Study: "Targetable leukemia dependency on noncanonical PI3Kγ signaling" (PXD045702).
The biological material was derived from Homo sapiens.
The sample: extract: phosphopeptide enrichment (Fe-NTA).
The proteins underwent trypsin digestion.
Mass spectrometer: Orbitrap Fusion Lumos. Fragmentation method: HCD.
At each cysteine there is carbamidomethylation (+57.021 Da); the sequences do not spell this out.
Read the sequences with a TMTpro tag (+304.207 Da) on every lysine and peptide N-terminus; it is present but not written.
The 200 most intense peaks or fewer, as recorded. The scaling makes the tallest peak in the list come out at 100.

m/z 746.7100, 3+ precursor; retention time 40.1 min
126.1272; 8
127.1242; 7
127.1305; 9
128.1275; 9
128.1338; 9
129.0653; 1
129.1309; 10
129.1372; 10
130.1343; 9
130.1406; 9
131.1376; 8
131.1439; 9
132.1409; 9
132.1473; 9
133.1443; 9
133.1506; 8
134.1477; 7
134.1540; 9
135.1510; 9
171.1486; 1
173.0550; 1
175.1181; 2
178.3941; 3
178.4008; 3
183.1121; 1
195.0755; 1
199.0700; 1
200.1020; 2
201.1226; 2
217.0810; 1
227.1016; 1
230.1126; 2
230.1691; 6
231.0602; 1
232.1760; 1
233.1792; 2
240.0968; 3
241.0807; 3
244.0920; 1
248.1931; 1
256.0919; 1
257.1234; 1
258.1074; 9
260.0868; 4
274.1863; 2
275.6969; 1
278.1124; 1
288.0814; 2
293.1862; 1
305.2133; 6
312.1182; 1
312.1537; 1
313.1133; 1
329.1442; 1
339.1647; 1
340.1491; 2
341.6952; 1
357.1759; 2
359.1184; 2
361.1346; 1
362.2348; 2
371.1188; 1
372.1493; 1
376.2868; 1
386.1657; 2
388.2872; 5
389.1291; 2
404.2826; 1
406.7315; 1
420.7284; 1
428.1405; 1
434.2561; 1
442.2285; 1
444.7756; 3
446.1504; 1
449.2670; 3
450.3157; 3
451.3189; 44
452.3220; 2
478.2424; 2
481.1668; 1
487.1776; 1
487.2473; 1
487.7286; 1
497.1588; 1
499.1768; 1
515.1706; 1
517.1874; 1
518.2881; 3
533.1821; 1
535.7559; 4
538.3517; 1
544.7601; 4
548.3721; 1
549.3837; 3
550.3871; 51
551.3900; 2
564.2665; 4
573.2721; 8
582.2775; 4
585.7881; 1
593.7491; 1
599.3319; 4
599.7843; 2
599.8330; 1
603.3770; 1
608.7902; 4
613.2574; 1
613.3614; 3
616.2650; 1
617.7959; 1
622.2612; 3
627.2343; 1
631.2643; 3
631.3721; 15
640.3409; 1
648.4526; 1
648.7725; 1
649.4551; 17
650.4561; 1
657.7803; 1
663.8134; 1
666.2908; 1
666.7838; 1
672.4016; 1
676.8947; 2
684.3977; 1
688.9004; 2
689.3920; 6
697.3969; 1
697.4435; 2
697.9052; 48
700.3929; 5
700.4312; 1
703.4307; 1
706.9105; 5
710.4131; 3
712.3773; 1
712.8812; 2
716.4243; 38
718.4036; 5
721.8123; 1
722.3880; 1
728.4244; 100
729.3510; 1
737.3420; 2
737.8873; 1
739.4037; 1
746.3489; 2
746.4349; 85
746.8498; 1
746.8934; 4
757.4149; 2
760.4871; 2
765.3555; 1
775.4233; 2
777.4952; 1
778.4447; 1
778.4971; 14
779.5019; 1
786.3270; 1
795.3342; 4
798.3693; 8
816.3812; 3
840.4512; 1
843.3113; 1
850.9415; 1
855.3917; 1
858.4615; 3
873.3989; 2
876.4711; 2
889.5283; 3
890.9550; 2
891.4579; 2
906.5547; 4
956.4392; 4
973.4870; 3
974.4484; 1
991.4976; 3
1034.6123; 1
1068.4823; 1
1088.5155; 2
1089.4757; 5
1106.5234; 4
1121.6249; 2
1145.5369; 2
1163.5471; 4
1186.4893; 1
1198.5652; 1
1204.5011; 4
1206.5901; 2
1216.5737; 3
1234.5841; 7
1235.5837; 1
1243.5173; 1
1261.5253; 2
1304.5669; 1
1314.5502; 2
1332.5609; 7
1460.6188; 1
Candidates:
1) GSS[Phospho]LSGTDDGAQEVVK	95%
Chemical formula: C78[13C]14H155N20[15N]4O37P
Precursor error: +0.4 ppm
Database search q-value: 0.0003
Species: Homo sapiens
Observed mass: 2237.108 Da
Order not shown by the fragments: none
Ions assigned:
m/z 550.3871: y2
m/z 451.3189: y1
m/z 649.4551: y3
m/z 631.3721: b4-H3PO4
m/z 778.4971: y4
m/z 129.1372: reporter ion
m/z 129.1309: reporter ion
m/z 133.1443: reporter ion
m/z 132.1409: reporter ion
m/z 128.1338: reporter ion
m/z 131.1439: reporter ion
m/z 128.1275: reporter ion
m/z 132.1473: reporter ion
m/z 130.1406: reporter ion
m/z 130.1343: reporter ion
m/z 127.1305: reporter ion
m/z 134.1540: reporter ion
m/z 135.1510: reporter ion
m/z 131.1376: reporter ion
m/z 133.1506: reporter ion
m/z 126.1272: reporter ion
m/z 798.3693: b5-H2O
m/z 134.1477: reporter ion
m/z 127.1242: reporter ion
m/z 1332.5609: b11
m/z 1234.5841: b11-H3PO4
m/z 305.2133: whole tag
m/z 1089.4757: b8
m/z 718.4036: b5-H3PO4
m/z 956.4392: b7-H2O
m/z 1204.5011: b9
m/z 906.5547: y5
m/z 1163.5471: b10-H3PO4
m/z 1106.5234: b9-H3PO4
m/z 991.4976: b8-H3PO4
m/z 889.5283: y5-NH3
m/z 518.2881: b3-H3PO4
m/z 816.3812: b5
m/z 444.7756: y5-H2O 2+
m/z 449.2670: b2
m/z 357.1759: internal QEV
m/z 1314.5502: b11-H2O
m/z 288.0814: internal DDG
m/z 873.3989: b6
m/z 452.3220: y1 isotope
m/z 1261.5253: b10
m/z 551.3900: y2 isotope
m/z 876.4711: b7-H3PO4
m/z 760.4871: y4-H2O
m/z 362.2348: b1
m/z 389.1291: internal GTDD
m/z 775.4233: b6-H3PO4
m/z 359.1184: internal DDGA
m/z 386.1657: internal GAQE
m/z 1304.5669: a11
m/z 257.1234: internal GAQ
m/z 1460.6188: b12
m/z 855.3917: b6-H2O
m/z 616.2650: b3
m/z 329.1442: internal AQE
m/z 1235.5837: b11-H3PO4 isotope
m/z 650.4561: y3 isotope
m/z 1034.6123: y7
m/z 244.0920: internal DGA
m/z 275.6969: y2 2+
m/z 974.4484: b7
m/z 339.1647: internal QEV-H2O
m/z 372.1493: internal DGAQ
m/z 729.3510: b4
m/z 361.1346: internal SGTD
m/z 779.5019: y4 isotope
m/z 1186.4893: b9-H2O
m/z 1243.5173: b10-H2O